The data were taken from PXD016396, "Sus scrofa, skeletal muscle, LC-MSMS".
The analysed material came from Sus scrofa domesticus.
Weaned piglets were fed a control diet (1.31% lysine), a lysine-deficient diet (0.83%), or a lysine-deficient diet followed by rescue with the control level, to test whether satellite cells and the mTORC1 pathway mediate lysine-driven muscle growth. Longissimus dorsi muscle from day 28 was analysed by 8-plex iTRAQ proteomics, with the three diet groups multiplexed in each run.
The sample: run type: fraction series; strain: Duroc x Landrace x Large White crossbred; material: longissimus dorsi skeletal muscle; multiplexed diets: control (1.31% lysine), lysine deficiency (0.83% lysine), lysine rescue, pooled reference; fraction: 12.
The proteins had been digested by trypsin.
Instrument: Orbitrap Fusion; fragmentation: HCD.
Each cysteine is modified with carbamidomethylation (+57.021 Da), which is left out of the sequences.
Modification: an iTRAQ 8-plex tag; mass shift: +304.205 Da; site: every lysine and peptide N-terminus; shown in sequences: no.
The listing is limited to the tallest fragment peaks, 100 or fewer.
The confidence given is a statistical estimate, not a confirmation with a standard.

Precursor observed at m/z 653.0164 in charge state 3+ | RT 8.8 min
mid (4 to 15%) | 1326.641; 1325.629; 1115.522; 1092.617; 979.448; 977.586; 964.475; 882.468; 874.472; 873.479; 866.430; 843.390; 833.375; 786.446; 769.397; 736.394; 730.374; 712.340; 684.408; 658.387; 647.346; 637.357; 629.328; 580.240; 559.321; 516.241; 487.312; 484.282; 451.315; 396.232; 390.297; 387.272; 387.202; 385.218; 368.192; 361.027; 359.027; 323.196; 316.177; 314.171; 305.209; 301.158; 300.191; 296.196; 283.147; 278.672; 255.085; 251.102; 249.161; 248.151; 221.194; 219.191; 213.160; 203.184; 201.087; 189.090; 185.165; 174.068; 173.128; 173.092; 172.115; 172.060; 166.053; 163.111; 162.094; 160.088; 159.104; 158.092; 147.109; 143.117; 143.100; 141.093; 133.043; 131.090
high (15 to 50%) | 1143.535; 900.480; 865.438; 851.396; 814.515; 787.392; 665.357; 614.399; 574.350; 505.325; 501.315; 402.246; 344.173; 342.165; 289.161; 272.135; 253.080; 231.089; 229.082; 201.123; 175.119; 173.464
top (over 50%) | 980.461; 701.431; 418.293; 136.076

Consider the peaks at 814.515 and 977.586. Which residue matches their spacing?
Gap: 163.071 | Match: tyrosine (Y) | Residue mass: 163.063

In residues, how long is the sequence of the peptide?
The peptide is 14 residues long.

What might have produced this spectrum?
#1 LSCAEDYLSLVLNR - 0.99

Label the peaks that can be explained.
- 133.04: C(cam) immonium
- 136.08: Y immonium
- 158.09: y1-NH3
- 173.09: int(AE-CO)
- 173.13: int(LS-CO)
- 175.12: y1
- 185.17: int(LV-CO)
- 201.09: int(AE)
- 201.12: int(LS)
- 213.16: int(LV)
- 272.14: y2-NH3
- 289.16: y2
- 300.19: int(SLV)
- 385.22: y3-NH3
- 390.30: a1
- 402.25: y3
- 418.29: b1
- 484.28: y4-NH3
- 487.31: b2-H2O
- 501.32: y4
- 505.33: b2
- 614.40: y5
- 637.36: a3
- 647.35: prec-NH3^3
- 665.36: b3
- 684.41: y6-NH3
- 701.43: y6
- 736.39: b4
- 814.52: y7
- 865.44: b5
- 977.59: y8
- 980.46: b6
- 1092.62: y9
- 1143.54: b7
- 1325.63: b9-H2O
- 1326.64: b9-H2O+i

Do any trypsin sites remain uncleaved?
There are none.